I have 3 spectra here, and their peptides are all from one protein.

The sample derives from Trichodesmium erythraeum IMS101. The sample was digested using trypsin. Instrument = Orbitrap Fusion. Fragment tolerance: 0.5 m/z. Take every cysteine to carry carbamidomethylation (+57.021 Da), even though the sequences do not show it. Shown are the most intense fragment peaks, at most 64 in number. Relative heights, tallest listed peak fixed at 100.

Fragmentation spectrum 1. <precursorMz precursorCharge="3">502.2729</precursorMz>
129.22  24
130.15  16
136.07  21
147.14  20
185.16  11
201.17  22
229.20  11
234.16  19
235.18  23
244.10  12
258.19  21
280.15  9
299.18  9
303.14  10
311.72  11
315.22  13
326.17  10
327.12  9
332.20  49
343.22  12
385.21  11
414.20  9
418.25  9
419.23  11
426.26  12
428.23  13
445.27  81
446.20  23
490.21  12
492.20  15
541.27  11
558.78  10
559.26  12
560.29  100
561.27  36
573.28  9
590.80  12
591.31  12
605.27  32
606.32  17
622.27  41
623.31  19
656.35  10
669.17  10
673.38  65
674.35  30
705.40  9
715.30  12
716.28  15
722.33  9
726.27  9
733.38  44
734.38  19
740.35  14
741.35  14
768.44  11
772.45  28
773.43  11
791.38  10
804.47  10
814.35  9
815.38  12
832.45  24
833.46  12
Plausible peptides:
#1 KLTM(ox)DQVIDIGQK (confidence 99%)
Peaks accounted for: 147.14 (y1); 303.14 (b5^2); 326.17 (b3-17); 332.20 (y3); 343.22 (b3); 428.23 (y4-17); 445.27 (y4); 446.20 (y4 M+1); 490.21 (b4); 560.29 (y5); 561.27 (y5 M+1); 605.27 (b5); 606.32 (b5 M+1); 673.38 (y6); 674.35 (y6 M+1); 715.30 (b6-18); 733.38 (b6); 734.38 (b6 M+1); 772.45 (y7); 773.43 (y7 M+1); 832.45 (b7); 833.46 (b7 M+1)

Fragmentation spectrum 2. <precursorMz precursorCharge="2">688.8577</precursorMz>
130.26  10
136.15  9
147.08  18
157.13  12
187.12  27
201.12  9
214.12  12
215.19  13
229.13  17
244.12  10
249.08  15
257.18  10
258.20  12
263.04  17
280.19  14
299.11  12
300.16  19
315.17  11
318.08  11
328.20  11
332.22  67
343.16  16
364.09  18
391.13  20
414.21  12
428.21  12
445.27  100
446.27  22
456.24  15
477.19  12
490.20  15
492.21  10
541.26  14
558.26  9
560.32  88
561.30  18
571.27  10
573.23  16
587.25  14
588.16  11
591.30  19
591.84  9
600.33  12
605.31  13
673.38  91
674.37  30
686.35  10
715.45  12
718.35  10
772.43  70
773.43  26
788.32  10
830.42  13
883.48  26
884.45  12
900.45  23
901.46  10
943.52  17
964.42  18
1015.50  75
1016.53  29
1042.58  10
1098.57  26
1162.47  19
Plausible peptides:
#1 LTM(ox)DQVIDIGQK (confidence 99%)
Peaks accounted for: 147.08 (y1); 187.12 (a2); 215.19 (b2); 257.18 (y2-18); 315.17 (y3-17); 332.22 (y3); 428.21 (y4-17); 445.27 (y4); 446.27 (y4 M+1); 477.19 (b4); 560.32 (y5); 561.30 (y5 M+1); 587.25 (b5-18); 605.31 (b5); 673.38 (y6); 674.37 (y6 M+1); 686.35 (b6-18); 772.43 (y7); 773.43 (y7 M+1); 883.48 (y8-17); 884.45 (y8-17 M+1); 900.45 (y8); 901.46 (y8 M+1); 1015.50 (y9); 1016.53 (y9 M+1); 1162.47 (y10)

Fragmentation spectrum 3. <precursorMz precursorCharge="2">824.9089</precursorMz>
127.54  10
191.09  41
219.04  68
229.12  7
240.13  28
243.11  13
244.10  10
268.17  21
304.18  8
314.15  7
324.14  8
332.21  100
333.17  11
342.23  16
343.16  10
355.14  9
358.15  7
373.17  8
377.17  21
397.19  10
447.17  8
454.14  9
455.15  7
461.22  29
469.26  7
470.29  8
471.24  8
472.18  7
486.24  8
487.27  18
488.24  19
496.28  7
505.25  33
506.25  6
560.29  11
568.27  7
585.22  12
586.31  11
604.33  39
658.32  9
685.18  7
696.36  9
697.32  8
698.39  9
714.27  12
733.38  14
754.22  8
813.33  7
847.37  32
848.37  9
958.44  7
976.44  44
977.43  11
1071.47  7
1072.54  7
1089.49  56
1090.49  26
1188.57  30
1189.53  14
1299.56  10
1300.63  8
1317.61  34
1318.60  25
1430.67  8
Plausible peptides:
#1 M(ox)AIEVIENEVQTEK (confidence 99%)
Peaks accounted for: 191.09 (a2); 219.04 (b2); 304.18 (a3); 314.15 (b3-18); 332.21 (b3); 377.17 (y3); 461.22 (b4); 487.27 (y4-18); 488.24 (y4-17); 505.25 (y4); 506.25 (y4 M+1); 560.29 (b5); 604.33 (y5); 733.38 (y6); 847.37 (y7); 848.37 (y7 M+1); 958.44 (y8-18); 976.44 (y8); 977.43 (y8 M+1); 1071.47 (y9-18); 1089.49 (y9); 1090.49 (y9 M+1); 1188.57 (y10); 1189.53 (y10 M+1); 1299.56 (y11-18); 1317.61 (y11); 1318.60 (y11 M+1); 1430.67 (y12)

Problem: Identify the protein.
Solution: Gas vesicle synthesis GvpLGvpF (Tery_2339, Q112L5).

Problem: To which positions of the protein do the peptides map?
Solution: KLTMDQVIDIGQK (164-176), LTMDQVIDIGQK (165-176), MAIEVIENEVQTEK (199-212).

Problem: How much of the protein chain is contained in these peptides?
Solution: 27 of the 266 residues, or 10%.